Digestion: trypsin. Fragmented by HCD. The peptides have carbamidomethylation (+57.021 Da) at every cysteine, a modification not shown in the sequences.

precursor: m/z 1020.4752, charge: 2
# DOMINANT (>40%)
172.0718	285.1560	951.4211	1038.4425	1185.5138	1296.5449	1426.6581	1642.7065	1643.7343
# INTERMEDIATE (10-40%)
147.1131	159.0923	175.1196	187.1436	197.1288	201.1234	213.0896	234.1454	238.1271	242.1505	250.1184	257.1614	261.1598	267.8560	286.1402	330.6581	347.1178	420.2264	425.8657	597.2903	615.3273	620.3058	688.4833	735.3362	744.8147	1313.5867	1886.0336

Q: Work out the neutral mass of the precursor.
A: Taking the proton mass 1.00728 off the m/z and then multiplying by 2 gives 2038.936 Da.

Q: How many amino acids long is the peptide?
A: It contains 18 residues.

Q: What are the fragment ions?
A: 285.16 is b3; 1642.71 is y14; 1185.51 is y10; 1426.66 is y12; 1038.44 is y9; 951.42 is y8; 172.07 is b2; 1296.54 is y11-NH3; 420.23 is y3; 620.31 is y5; 1313.59 is y11; 597.29 is b6-NH3; 234.15 is y2; 735.34 is y6; 242.15 is int(IQ); 257.16 is a3; 201.12 is int(IS); 159.09 is immonium W; 147.11 is y1

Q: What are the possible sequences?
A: NGLISEIQFSSEDAEWSK
Estimated confidence: good

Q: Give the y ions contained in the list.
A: y1, y2, y3, y5, y6, y8, y9, y10, y11, y12 and y14.